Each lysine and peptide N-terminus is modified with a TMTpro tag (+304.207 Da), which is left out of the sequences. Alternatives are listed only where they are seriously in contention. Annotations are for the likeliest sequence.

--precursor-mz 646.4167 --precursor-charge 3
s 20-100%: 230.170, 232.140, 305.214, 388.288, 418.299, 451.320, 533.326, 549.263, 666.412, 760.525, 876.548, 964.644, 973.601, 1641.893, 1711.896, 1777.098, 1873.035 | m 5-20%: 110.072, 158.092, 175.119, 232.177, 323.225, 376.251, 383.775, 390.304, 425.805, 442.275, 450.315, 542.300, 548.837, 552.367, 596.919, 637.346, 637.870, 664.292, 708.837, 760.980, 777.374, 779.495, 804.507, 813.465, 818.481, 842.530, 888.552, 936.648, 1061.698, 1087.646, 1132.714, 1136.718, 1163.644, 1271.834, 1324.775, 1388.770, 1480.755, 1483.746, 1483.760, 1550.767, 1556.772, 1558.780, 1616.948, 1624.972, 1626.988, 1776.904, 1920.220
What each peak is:
- 451.320: y1 +K
- 552.367: y2 +T
- 666.412: y3 +N
- 779.495: y4 +I
- 876.548: y5 +P
- 973.601: y6 +P
- 1087.646: y7 +N
- 418.299: b1 +L
- 425.805: b2++ +K
- 964.644: b3 +N
- 1061.698: b4 +P
- 1271.834: b6 +PI
- 390.304: a1
- 936.648: a3
- 305.214: tag ion
Interpretation: LKNPPINTK
Certainty: 99%
PTMs: only the fixed ones | Precursor mass error: -0.4 ppm | Explained intensity: 37% | Bonds covered: 8 of 8 | Neutral mass: 1936.228 Da | Stretches of unproven order: none

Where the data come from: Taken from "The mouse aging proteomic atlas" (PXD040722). Material from Mus musculus was analysed. Proteolytic enzyme: trypsin. Spectrometer: Orbitrap Fusion Lumos.